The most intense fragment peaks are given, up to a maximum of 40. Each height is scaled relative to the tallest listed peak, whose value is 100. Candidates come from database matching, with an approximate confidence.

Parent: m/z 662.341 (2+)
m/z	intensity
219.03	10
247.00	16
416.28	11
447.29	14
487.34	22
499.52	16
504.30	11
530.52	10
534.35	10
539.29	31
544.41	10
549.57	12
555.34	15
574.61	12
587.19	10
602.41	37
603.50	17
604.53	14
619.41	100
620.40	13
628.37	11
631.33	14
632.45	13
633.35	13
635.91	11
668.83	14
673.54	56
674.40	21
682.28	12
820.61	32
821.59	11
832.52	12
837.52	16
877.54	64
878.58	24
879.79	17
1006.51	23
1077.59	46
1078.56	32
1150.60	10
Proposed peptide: FVAEGFADALQR
Conf.: 0.99
Mods: none
Chemical formula: C60H90N16O18
Intensity explained: 58%
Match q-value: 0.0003
Order not fixed by the main ion series: F1-V2, L10-R12
Identified fragments: {"416.28": "y3", "447.29": "b4", "487.34": "y4", "504.30": "b5", "530.52": "y10-H2O²⁺", "539.29": "y10²⁺", "602.41": "y5", "603.50": "y5+i", "633.35": "b6-H2O", "673.54": "y6", "674.40": "y6+i", "820.61": "y7", "821.59": "y7+i", "837.52": "b8", "877.54": "y8", "878.58": "y8+i", "1006.51": "y9", "1077.59": "y10", "1078.56": "y10+i"}

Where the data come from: Species in the dataset: Triticum aestivum and [Pennisetum] glaucum subsp. monodii. Sample conditions: extract: total protein, SDS-PAGE pre-fractionated, in-gel tryptic digest. The proteins underwent trypsin digestion. Which instrument and fragmentation? LTQ Orbitrap Elite and CID. Fragment tolerance: 0.5 m/z.